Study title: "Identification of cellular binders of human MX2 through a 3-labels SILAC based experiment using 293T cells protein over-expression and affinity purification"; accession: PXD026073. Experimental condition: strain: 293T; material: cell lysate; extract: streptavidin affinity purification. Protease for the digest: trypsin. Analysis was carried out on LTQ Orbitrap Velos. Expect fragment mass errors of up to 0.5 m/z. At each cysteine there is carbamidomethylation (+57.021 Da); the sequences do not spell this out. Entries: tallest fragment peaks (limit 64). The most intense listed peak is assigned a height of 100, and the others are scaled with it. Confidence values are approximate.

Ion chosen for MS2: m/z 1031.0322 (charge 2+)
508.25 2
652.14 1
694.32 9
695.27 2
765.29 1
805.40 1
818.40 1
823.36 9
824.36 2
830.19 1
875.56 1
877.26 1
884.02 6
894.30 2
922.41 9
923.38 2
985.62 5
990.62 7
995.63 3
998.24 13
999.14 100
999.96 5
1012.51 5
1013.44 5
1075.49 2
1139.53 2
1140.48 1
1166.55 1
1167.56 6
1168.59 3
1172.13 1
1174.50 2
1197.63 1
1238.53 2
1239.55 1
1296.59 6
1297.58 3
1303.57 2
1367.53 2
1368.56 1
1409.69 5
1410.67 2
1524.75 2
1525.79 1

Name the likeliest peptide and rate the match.
M[Oxidation]FNQDIEK[Label:2H(4)]LVEGEEVVR[Label:13C(6)] (99%)

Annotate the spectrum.
508.25 y4, 652.14 b5, 694.32 y6, 695.27 y6 iso1, 823.36 y7, 824.36 y7 iso1, 877.26 b7-NH3, 884.02 y15(2+), 894.30 b7, 922.41 y8, 923.38 y8 iso1, 1139.53 b9, 1140.48 b9 iso1, 1167.56 y10, 1168.59 y10 iso1, 1238.53 b10, 1239.55 b10 iso1, 1296.59 y11, 1297.58 y11 iso1, 1367.53 b11, 1368.56 b11 iso1, 1409.69 y12, 1410.67 y12 iso1, 1524.75 y13, 1525.79 y13 iso1

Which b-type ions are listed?
b5, b7, b9, b10 and b11.

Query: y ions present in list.
y4, y6, y7, y8, y10, y11, y12, y13 and y15.